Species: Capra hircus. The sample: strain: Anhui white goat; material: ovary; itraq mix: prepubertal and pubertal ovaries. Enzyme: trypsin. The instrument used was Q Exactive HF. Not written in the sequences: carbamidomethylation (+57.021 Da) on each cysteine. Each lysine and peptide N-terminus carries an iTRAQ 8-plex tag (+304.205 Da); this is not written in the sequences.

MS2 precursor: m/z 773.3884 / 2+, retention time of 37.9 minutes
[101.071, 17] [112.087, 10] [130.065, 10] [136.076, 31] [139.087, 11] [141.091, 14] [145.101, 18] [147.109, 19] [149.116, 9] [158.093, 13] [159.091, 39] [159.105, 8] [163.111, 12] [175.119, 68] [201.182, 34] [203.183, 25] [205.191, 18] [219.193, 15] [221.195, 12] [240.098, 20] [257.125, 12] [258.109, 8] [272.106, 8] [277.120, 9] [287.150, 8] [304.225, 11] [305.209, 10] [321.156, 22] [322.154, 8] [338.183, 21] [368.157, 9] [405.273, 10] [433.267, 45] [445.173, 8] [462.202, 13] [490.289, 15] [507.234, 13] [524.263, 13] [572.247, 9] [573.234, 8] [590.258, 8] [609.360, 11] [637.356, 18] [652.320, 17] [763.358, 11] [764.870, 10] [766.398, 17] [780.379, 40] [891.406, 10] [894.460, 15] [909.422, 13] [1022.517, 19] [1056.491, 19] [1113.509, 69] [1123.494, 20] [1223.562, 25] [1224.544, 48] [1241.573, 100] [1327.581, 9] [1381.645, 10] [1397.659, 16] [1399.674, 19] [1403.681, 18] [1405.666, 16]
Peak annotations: y1 +R 175.119 | y2 +Y 338.183 | y3 +W 524.263 | y4 +Q 652.320 | y5 +Q 780.379 | y6 +E 909.422 | y7 +F 1056.491 | y8 +G 1113.509 | b1 +Q 433.267 | b2 +G 490.289 | b3 +F 637.356 | b4 +E 766.398 | b5 +Q 894.460 | b6 +Q 1022.517 | y1-NH3 158.093 | y2-NH3 321.156 | y3-NH3 507.234 | y5-NH3 763.358 | y6-H2O 891.406 | a1 405.273 | a3 609.360 | p-NH3++ 764.870 | EQ-H2O internal 240.098 | QQ internal 257.125 | EQ internal 258.109 | FE internal 277.120 | EQQW internal 572.247 | immonium Q 101.071 | immonium R-NH3 112.087 | immonium Y 136.076 | immonium W 159.091
Putative peptide: QGFEQQWYR
Posterior probability: 99%
Modifications: only the fixed ones
Calculated mass: 1544.7679 Da
Precursor error: -3.6 ppm
Bond coverage: 8 of 8
Measured neutral mass: 1544.762 Da
Residues the ladder does not order: none